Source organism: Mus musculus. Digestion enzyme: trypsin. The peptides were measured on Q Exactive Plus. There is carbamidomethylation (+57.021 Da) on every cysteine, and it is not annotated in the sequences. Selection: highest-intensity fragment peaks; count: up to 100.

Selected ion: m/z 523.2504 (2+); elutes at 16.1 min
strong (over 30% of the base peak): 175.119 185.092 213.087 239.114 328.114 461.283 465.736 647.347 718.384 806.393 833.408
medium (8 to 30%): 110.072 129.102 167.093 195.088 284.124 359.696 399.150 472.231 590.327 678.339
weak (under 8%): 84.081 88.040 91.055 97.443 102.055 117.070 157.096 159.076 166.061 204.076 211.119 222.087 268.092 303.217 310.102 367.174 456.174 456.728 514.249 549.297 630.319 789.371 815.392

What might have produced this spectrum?
DPDAGEGTKR
Certainty: 0.99

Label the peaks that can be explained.
imm(K-NH3): 84.08
a1: 88.04
imm(E): 102.06
internal GT: 159.08
y1: 175.12
a2: 185.09
b2: 213.09
internal PDA: 284.12
y2: 303.22
b3-H2O: 310.10
b3: 328.11
y7^2+: 359.70
b4: 399.15
b5: 456.17
y9-H2O^2+: 456.73
y4: 461.28
y9^2+: 465.74
precursor-H2O^2+: 514.25
y5: 590.33
y6-NH3: 630.32
y6: 647.35
y7: 718.38
y8: 833.41